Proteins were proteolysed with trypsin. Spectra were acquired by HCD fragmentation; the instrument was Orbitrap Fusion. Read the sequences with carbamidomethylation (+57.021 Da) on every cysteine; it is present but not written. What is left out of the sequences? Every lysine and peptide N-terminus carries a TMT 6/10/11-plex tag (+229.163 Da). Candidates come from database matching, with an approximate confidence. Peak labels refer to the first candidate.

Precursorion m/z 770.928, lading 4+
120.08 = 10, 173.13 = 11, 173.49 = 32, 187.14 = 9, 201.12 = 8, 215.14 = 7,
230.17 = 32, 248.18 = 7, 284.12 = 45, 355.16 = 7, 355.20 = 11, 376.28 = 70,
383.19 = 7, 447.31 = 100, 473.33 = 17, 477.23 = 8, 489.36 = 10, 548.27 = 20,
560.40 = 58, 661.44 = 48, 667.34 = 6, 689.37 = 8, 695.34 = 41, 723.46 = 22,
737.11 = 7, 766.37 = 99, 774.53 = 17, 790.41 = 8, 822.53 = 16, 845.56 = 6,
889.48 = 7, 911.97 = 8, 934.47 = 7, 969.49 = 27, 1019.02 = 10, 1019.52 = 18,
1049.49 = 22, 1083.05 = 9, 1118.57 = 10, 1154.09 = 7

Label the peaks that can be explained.
m/z 120.08: Imm-F
m/z 173.13: int. VT-CO
m/z 187.14: int. LT-CO
m/z 201.12: int. VT
m/z 215.14: int. LT
m/z 230.17: tag ion
m/z 284.12: int. PAD
m/z 355.16: int. APAD
m/z 376.28: y_1
m/z 383.19: int. PADV
m/z 447.31: y_2
m/z 477.23: b_2
m/z 548.27: b_3
m/z 560.40: y_3
m/z 661.44: y_4
m/z 667.34: a_4
m/z 689.37: int. SEKD
m/z 695.34: b_4
m/z 766.37: b_5
m/z 774.53: y_5
m/z 845.56: y_6
m/z 911.97: b_13^2
m/z 934.47: b_7
m/z 969.49: b_14^2
m/z 1019.02: b_15^2
m/z 1019.52: b_15^2 isotope
m/z 1049.49: b_8
m/z 1083.05: b_16^2
m/z 1118.57: b_17^2
m/z 1154.09: b_18^2

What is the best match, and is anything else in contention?
* SCAFAPADVTSEKDVQAALTLAK, 99%

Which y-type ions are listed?
y1, y2, y3, y4, y5 and y6.

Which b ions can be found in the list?
b2, b3, b4, b5, b7, b8, b13, b14, b15, b16, b17 and b18.

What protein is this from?
3-hydroxyacyl-CoA dehydrogenase type-2 (HSD17B10, A0A8D1WB63), residues 89 to 111.